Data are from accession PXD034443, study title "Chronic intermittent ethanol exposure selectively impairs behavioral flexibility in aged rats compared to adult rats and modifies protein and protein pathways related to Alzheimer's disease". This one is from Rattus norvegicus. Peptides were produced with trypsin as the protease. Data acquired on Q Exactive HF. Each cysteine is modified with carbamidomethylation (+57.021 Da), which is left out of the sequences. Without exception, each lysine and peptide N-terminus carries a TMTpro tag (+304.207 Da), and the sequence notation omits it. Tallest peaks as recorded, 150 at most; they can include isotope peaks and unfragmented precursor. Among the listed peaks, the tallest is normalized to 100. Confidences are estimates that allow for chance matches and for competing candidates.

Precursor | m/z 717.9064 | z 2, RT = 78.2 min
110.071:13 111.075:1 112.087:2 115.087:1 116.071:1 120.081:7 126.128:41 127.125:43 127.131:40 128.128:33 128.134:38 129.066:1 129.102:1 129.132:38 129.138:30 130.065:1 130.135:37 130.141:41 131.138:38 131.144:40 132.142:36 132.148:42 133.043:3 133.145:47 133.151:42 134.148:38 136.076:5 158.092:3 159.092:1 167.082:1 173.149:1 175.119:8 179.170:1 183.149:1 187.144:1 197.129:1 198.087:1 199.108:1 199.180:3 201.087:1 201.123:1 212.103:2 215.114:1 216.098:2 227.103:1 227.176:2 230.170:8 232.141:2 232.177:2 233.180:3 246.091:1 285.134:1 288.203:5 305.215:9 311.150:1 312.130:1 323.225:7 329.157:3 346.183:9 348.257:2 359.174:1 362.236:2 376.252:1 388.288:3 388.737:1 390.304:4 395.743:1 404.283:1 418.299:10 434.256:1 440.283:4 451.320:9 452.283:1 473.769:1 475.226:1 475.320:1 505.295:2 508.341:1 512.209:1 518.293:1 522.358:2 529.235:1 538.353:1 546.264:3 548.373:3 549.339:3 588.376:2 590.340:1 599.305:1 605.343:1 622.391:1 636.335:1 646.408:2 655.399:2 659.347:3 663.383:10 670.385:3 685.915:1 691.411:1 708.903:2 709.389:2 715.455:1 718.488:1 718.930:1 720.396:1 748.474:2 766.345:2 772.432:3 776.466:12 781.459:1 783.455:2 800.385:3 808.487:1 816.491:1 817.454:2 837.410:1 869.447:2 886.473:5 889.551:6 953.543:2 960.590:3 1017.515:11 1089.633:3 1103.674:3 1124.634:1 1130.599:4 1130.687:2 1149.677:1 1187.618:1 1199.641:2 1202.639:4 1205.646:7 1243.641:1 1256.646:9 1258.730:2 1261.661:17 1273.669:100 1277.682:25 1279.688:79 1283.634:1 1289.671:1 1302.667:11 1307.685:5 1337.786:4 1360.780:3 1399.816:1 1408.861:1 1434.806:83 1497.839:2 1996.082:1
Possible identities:
  LMNLLAENGR: near certain
Modified residues: only the fixed ones
Elemental formula: C55[13C]7H108N16[15N]2O18S
Error: -0.2 ppm
Bond coverage: 9 of 9
Neutral mass: 1433.798 Da
Peptide ends: one end was not made by the enzyme
Order not fixed by the main ion series: none
Matched peaks:
mz,ion
175.12,y1
232.14,y2
346.18,y3
475.23,y4
546.26,y5
659.35,y6
772.43,y7
886.47,y8
1017.52,y9
418.30,b1
549.34,b2
663.38,b3
776.47,b4
889.55,b5
960.59,b6
1089.63,b7
158.09,y1-NH3
215.11,y2-NH3
329.16,y3-NH3
529.24,y5-NH3
869.45,y8-NH3
390.30,a1
748.47,a4
708.90,prec-H2O++
709.39,prec-NH3++
1434.81,prec
112.09,immonium R-NH3
305.22,intact tag
126.13,tag reporter
127.13,tag reporter
127.13,tag reporter
128.13,tag reporter
128.13,tag reporter
129.13,tag reporter
129.14,tag reporter
130.14,tag reporter
130.14,tag reporter
131.14,tag reporter
131.14,tag reporter
132.14,tag reporter
132.15,tag reporter
133.15,tag reporter
133.15,tag reporter
134.15,tag reporter